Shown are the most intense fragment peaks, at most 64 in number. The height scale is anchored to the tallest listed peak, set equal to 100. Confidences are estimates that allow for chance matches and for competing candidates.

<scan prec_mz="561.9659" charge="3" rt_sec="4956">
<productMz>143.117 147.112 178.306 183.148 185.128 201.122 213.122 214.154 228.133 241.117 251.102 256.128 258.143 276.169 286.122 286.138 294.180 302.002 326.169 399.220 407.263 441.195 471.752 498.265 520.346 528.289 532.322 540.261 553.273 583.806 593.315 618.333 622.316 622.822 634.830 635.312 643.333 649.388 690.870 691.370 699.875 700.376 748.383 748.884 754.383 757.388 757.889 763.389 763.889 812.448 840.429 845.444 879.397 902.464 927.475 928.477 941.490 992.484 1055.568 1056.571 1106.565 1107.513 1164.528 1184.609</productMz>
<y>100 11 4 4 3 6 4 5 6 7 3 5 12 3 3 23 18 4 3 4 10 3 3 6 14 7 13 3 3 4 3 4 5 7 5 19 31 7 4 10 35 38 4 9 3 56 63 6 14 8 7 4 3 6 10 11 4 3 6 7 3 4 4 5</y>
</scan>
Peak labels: y(1) +K 147.112, y(2) +F 294.180, y(3) +L 407.263, y(4) +I 520.346, y(5) +E 649.388, y(6) +Y 812.448, y(7) +D 927.475, y(8) +K 1055.568, y(8)++ 528.289, y(9) +E 1184.609, y(10)++ +T 643.333, y(11)++ +L 699.875, y(12)++ +D 757.388, b(2) +[Carbamidomethyl]-LD 286.138, b(3) +L 399.220, b(9) 1164.528, y(2)-H2O 276.169, y(9)-H2O++ 583.806, y(11)-H2O++ 690.870, y(12)-H2O++ 748.383, a(1) 143.117, a(2) 258.143, y(11)++ iso1 700.376, y(12)++ iso1 757.889, y(7) iso1 928.477, y(8) iso1 1056.571
Putative peptide: [Carbamidomethyl]-LDLTEKDYEILFK
Reliability: 80%

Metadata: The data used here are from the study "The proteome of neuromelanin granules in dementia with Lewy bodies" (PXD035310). Taxonomy: Homo sapiens. Enzymatic digestion was performed using trypsin. MS/MS on Orbitrap Fusion Lumos, fragmentation by HCD.